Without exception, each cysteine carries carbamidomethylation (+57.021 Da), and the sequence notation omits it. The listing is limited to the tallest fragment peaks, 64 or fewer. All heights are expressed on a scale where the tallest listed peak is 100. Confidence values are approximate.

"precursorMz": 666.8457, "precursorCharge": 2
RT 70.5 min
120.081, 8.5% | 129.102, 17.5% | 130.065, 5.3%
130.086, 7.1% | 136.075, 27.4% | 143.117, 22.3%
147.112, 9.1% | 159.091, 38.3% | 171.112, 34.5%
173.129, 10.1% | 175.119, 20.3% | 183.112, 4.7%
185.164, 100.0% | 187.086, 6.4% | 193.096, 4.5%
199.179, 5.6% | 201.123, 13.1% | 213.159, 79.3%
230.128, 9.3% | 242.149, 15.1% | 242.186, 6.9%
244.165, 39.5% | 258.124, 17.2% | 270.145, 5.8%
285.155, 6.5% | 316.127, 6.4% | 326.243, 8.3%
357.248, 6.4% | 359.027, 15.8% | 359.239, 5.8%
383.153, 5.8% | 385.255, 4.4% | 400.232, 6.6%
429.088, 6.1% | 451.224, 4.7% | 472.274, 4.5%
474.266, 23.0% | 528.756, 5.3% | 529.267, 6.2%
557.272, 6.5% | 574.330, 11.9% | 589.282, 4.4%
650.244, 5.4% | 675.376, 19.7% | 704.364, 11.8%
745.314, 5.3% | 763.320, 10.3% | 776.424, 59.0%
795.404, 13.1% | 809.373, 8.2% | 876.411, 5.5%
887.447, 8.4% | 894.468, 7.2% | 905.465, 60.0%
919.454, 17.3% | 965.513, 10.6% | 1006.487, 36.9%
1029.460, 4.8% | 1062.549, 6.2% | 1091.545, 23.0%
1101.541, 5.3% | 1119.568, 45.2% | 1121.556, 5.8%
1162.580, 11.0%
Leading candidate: GLAWETTSQALR (0.90)
Mods: none
Molecular formula: C58H93N17O19
Monoisotopic mass: 1331.6834 Da
Backbone bonds with an ion: 8 of 11
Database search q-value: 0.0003
From protein: RRM domain-containing protein (AXG93_673s1040, A0A176WIH5)
Fragment ions: 143.117 a2; 159.091 Imm-W; 171.112 b2; 175.119 y1; 242.149 b3; 359.239 y3; 557.272 b5; 574.330 y5; 675.376 y6; 776.424 y7; 887.447 y8-H2O; 905.465 y8; 1091.545 y9; 1162.580 y10
Probably co-isolated: VILSSQTMDIPK, 2+, precursor 666.37. Ions: 147.112 y1; 213.159 b2; 244.165 y2; 326.243 b3; 357.248 y3; 472.274 y4; 704.364 y6; 919.454 y8; 1006.487 y9; 1119.568 y10

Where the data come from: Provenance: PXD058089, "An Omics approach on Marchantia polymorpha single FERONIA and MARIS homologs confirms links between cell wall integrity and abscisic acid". This sample is of Marchantia polymorpha origin. Protease used: trypsin. Fragmentation by HCD; spectra measured on Q Exactive Plus.